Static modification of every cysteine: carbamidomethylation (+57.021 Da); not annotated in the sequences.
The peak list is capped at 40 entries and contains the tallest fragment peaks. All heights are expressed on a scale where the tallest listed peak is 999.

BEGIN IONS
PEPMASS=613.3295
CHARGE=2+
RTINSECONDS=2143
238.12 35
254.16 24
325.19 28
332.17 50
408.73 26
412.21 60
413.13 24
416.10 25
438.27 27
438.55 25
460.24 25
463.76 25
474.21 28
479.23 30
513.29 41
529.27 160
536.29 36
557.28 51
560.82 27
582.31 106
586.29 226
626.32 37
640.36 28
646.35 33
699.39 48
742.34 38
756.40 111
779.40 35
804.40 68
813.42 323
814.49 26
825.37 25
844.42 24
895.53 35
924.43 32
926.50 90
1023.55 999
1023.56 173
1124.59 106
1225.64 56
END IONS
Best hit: TTPLGGLGPGEAR
ID confidence: 99%
Other possibilities: none in contention
PTMs: none
Calculated mass: 1224.6463 Da
Error: -1.5 ppm
Share of listed intensity explained: 40%
Backbone bonds with an ion: 8 of 12
Species: Homo sapiens
Measured neutral mass: 1224.644 Da
Order not fixed by the main ion series: P9-R13
Interpreted peaks:
325.19,internal PLGG
438.27,internal PLGGL
463.76,y10++
529.27,y5
586.29,y6
640.36,b7
699.39,y7
756.40,y8
813.42,y9
926.50,y10
1023.56,y11
1124.59,y12

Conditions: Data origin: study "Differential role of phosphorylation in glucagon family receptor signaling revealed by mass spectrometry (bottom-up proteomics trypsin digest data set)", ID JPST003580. Taxon: Homo sapiens. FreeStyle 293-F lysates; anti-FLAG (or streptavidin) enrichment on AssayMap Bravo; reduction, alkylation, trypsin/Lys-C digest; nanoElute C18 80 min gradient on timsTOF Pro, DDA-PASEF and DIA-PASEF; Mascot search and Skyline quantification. The sample was digested using trypsin.